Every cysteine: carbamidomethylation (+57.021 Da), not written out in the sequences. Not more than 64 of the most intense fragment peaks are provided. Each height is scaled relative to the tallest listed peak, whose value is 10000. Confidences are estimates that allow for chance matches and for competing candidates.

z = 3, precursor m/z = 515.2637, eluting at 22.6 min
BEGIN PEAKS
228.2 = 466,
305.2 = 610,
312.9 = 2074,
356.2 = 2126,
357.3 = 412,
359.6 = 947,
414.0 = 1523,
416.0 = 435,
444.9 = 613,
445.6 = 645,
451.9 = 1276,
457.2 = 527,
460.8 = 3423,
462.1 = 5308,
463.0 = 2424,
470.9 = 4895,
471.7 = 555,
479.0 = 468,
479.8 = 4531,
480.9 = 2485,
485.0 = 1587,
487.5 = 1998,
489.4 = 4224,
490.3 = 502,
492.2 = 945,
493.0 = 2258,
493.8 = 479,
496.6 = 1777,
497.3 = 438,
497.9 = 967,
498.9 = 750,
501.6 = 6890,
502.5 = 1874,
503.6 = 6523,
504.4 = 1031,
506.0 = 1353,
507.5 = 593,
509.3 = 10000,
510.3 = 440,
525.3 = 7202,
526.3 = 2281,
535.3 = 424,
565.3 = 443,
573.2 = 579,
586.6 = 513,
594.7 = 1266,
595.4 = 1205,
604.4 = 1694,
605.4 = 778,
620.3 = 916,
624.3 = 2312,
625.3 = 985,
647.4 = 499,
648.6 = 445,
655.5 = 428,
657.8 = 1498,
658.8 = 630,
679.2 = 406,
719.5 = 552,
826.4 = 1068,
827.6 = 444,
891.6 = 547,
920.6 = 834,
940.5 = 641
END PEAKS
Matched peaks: 305.2 y3; 525.3 y5; 624.3 y6; 312.9 y6 2+; 826.4 y8; 414.0 y8 2+; 940.5 y9; 470.9 y9 2+; 594.7 y11 2+; 228.2 b2; 457.2 b4; 604.4 b5; 359.6 b6 2+; 920.6 b8; 460.8 b8 2+; 620.3 b11 2+; 451.9 b8-H2O 2+; 356.2 b3 or y7 2+; 509.3 precursor-H2O 3+; 526.3 y5 isotope; 605.4 b5 isotope; 625.3 y6 isotope
Proposed sequence: KVQTFNN(deam)SVGYASK (75%) / KVQTFN(deam)NSVGYASK (20%)
Too few site-determining ions to place the modification firmly.
Neutral mass: 1542.769 Da

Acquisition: organism=Eubacterium limosum. Recorded for this sample: strain: ATCC 8486; genome: CP019962.1; material: cells; treatment: gamma-butyrobetaine as growth substrate; dose: 50 mM; medium: defined anaerobic low salt medium. Proteolysis was carried out with trypsin. What were the spectra measured on? Orbitrap Fusion. Low-resolution MS/MS; allow 0.5 m/z on fragment masses.